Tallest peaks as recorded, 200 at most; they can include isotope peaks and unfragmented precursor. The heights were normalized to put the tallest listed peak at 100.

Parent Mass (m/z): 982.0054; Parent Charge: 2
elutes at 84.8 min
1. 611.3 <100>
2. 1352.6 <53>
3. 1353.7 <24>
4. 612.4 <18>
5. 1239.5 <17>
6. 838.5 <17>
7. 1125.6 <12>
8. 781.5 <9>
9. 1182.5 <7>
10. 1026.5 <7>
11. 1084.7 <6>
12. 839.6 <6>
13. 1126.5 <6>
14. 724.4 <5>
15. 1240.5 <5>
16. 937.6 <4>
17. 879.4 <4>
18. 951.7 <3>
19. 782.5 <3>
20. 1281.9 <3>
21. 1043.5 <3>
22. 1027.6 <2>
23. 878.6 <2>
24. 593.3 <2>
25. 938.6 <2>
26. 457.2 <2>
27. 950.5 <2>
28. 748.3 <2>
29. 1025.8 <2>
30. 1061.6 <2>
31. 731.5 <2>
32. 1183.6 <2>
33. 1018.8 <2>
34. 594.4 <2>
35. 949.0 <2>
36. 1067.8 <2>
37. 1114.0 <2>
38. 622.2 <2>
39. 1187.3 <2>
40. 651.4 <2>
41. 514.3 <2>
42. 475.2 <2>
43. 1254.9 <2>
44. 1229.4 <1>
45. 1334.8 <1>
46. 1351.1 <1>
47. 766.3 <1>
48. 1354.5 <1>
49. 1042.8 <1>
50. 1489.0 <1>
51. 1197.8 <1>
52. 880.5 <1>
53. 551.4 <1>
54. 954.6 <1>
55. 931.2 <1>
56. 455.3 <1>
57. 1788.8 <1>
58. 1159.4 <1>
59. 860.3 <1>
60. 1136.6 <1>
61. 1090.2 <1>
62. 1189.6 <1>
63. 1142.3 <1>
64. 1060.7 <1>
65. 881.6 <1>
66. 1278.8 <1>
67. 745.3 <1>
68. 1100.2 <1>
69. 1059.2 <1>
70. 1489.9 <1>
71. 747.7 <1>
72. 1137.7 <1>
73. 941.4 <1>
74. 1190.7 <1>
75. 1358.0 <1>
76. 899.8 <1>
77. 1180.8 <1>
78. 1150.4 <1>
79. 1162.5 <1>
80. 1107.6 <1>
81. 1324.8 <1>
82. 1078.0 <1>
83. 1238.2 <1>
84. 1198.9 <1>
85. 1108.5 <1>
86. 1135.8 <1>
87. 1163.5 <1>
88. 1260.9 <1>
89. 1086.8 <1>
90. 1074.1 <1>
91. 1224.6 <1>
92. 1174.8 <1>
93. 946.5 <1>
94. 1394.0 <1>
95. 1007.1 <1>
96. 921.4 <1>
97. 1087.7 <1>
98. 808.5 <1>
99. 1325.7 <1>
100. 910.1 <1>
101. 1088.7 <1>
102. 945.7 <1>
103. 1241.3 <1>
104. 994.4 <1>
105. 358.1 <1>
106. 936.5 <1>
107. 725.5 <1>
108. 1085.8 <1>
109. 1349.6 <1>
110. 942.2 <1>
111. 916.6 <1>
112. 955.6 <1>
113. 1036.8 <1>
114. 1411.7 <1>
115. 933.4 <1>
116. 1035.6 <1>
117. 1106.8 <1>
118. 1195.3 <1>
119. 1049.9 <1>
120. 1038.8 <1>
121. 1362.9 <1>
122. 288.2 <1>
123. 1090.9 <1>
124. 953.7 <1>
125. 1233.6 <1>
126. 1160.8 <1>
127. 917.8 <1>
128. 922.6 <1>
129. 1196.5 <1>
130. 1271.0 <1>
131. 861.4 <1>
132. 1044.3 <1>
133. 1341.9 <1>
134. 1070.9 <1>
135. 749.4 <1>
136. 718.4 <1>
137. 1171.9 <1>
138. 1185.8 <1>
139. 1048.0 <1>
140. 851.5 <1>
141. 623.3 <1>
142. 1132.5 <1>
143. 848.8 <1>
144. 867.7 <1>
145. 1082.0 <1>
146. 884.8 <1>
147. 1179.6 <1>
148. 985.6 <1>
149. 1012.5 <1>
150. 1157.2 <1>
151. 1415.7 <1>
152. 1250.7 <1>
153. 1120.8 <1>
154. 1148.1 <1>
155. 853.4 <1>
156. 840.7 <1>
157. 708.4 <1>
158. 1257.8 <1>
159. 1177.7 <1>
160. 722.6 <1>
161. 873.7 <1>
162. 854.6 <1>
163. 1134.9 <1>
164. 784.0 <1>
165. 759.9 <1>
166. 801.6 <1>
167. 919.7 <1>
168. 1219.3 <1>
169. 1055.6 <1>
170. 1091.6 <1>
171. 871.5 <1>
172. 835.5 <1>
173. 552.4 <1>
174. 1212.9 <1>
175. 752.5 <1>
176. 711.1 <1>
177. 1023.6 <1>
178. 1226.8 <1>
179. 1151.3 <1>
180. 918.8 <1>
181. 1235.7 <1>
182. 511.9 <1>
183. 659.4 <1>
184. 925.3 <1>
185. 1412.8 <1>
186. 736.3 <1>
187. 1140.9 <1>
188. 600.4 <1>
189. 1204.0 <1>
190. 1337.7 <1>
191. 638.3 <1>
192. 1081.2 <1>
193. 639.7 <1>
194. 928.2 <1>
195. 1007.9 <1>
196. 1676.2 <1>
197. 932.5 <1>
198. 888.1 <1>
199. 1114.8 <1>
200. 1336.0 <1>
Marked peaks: {"611.3": "y5", "724.4": "y6 +L", "781.5": "y7 +G", "838.5": "y8 +G", "937.6": "y9 +V", "1084.7": "y10 +F", "879.4": "b8", "1026.5": "b9 +F", "1125.6": "b10 +V", "1182.5": "b11 +G", "1239.5": "b12 +G", "1352.6": "b13 +L", "593.3": "y5-H2O", "457.2": "b4-H2O", "748.3": "b7-H2O", "612.4": "y5 isotope", "725.5": "y6 isotope", "749.4": "b7-H2O isotope", "782.5": "y7 isotope", "839.6": "y8 isotope", "880.5": "b8 isotope", "938.6": "y9 isotope", "1027.6": "b9 isotope", "1085.8": "y10 isotope", "1126.5": "b10 isotope", "1183.6": "b11 isotope", "1240.5": "b12 isotope", "1353.7": "b13 isotope"}
Interpretation: [Formyl]-DMTVFSGLFVGGLPPELR
Posterior probability: 0.90
Mods: formylation on the N-terminus
Chemical formula: C90H139N21O26S
Intensity explained: 64%
Order not fixed by the main ion series: D1-L8, P14-R18

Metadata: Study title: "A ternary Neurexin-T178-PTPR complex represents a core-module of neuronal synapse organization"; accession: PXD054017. The study covers Mus musculus and Rattus norvegicus. The protease used was trypsin. MS/MS fragmentation: CID. Fragment m/z values are accurate only to about 0.5.